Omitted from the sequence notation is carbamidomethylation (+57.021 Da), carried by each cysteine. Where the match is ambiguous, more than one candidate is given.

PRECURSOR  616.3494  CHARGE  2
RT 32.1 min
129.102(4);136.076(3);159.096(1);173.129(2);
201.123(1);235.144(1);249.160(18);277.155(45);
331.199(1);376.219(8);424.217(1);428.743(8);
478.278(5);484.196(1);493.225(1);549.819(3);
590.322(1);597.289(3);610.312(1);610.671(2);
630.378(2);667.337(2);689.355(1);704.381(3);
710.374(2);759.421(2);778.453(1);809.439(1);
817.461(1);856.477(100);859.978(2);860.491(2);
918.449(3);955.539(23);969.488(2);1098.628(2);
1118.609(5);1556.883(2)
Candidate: IYVPEEQILK - 0.99
Elemental formula: C58H94N12O17 | Mass error: -1.4 ppm | Share of listed intensity explained: 85% | Bond coverage: 5 of 9 | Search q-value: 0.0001 | Order taken from the database: E6-K10
Peak assignments: 630.378 [y5], 759.421 [y6], 856.477 [y7], 428.743 [y7^2], 955.539 [y8], 478.278 [y8^2], 1118.609 [y9], 277.155 [b2], 376.219 [b3], 129.102 [y1-18], 249.160 [a2], 597.289 [internal PEEQI], 710.374 [internal PEEQIL], 136.076 [Y immonium]

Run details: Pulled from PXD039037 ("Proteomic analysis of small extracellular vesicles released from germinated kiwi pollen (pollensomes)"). Species sampled: Actinidia chinensis. Extracellular vesicles (pollensomes) were isolated from the medium of kiwi pollen germinated in vitro and profiled by proteomics. The aim was to characterise the vesicle proteome and its markers such as ALIX homolog. Conditions of this sample: material: extracellular vesicles from pollen; treatment: germinated pollen; medium: germination medium (10% sucrose, boric acid, calcium nitrate). Protein digestion was performed with trypsin. The mass spectrometer was TripleTOF 6600.